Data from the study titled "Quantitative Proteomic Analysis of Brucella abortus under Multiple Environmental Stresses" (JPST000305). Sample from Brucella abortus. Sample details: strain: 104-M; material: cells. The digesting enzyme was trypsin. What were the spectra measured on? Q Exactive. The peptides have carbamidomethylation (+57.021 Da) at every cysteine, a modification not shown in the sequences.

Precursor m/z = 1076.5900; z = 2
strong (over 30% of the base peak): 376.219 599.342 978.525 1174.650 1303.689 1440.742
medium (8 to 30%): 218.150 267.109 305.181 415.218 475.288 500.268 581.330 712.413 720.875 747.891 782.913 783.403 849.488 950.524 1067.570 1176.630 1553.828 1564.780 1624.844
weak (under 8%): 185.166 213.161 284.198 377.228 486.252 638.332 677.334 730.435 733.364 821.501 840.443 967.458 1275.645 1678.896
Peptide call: VLSDIAIHEPEAFAALVASAK 99%
PTMs: none | Monoisotopic mass: 2151.1576 Da | Mass error: +3.7 ppm | Share of listed intensity explained: 85% | Cleavages seen: 14 of 20 | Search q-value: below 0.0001
Ions assigned: {"a2": 185.166, "b2": 213.161, "y2": 218.150, "HE internal": 267.109, "ALV internal": 284.198, "y3": 305.181, "y4": 376.219, "b4": 415.218, "y5": 475.288, "b6-H2O": 581.330, "b6": 599.342, "b12^2+": 638.332, "b7": 712.413, "y14^2+": 720.875, "y8": 730.435, "b15^2+": 782.913, "b8": 849.488, "a9": 950.524, "b9": 978.525, "precursor-H2O^2+": 1067.570, "y12": 1174.650, "b12": 1275.645, "y13": 1303.689, "y14": 1440.742, "y15": 1553.828, "b15": 1564.780, "y16": 1624.844}